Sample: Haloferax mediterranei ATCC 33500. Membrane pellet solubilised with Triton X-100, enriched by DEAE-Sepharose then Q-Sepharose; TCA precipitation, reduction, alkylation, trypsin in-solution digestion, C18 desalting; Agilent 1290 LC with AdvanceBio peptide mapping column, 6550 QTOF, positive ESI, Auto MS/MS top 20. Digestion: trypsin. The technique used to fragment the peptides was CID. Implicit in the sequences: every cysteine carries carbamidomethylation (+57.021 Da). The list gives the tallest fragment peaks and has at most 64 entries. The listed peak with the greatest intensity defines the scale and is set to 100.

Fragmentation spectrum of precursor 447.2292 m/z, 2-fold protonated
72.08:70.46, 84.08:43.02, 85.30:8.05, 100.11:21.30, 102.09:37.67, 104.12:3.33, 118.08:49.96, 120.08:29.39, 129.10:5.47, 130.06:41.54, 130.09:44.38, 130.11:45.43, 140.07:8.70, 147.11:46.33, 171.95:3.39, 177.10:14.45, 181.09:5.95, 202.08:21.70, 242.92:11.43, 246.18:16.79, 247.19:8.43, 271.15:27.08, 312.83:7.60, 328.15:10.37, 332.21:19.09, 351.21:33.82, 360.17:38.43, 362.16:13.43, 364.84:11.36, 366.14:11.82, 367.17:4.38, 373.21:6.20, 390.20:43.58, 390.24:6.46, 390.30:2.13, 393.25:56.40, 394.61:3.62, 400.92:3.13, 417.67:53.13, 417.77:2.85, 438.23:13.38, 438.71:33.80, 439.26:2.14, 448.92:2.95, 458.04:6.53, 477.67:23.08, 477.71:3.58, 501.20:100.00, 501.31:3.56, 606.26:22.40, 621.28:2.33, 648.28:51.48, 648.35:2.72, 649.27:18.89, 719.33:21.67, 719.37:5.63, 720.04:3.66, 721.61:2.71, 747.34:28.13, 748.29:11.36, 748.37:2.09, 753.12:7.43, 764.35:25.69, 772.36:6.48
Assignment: NDRDFVK
Confidence in the match: 0.65
Precursor neutral mass: 892.444 Da
Identified fragments:
y1	147.11
y2	246.18
y3	393.25
y6++	390.20
b4	501.20
b5	648.28
b6	747.34
y1-NH3	130.09
a2	202.08
p-H2O++	438.23
p-NH3++	438.71
immonium V	72.08
immonium K-NH3	84.08
immonium F	120.08